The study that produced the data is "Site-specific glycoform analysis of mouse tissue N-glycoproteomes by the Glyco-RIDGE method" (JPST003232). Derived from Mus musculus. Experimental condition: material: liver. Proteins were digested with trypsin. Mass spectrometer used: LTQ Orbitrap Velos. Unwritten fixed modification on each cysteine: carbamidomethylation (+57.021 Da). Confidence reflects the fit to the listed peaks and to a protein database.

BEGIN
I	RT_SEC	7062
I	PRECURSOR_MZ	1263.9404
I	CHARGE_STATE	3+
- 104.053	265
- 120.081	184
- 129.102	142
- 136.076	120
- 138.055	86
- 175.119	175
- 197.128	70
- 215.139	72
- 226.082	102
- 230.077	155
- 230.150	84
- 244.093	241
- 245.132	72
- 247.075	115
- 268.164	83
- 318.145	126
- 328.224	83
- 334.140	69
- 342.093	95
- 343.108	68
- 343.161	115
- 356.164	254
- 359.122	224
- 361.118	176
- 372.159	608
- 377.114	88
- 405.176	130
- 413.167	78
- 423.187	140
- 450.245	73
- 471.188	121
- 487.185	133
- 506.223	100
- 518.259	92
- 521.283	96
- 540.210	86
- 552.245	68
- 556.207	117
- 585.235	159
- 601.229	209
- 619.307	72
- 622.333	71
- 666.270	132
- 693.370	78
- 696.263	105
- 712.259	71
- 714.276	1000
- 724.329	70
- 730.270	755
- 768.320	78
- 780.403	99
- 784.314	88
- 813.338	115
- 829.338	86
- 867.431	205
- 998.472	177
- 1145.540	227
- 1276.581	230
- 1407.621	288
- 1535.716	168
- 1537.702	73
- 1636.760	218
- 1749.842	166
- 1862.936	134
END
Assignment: [-17.0265]-QLM[+15.9949]DNEVLMAFTSYATIILTKMMFMSSATAFQR
Reliability: favoured
Runners-up: [-17.0265]-QLMDNEVLM[+15.9949]AFTSYATIILTKMMFMSSATAFQR - outside chance
These differ only in where the modification sits.
Protein match: Microsomal glutathione S-transferase 1 (Mgst1, Q91VS7) | Position in protein: 6-38 | Species: Mus musculus
Peak assignments, taking the likeliest candidate: 175.119 = y1, 450.245 = y3, 521.283 = y4, 622.333 = y5, 693.370 = y6, 780.403 = y7, 867.431 = y8, 998.472 = y9, 1145.540 = y10, 1276.581 = y11, 1407.621 = y12, 1535.716 = y13, 1636.760 = y14, 1749.842 = y15, 1862.936 = y16, 372.159 = b3, 487.185 = b4, 601.229 = b5, 730.270 = b6, 829.338 = b7, 423.187 = b4-CH4SO, 666.270 = b6-CH4SO, 712.259 = b6-H2O, 197.128 = a2, 215.139 = internal TI, 226.082 = internal NE-H2O, 230.077 = internal DN, 230.150 = internal TK, 244.093 = internal NE, 245.132 = internal LM, 328.224 = internal TII, 343.161 = internal NEV, 359.122 = internal DNE, 377.114 = internal M[+15.9949]DN, 104.053 = Imm-M, 120.081 = Imm-F, 136.076 = Imm-Y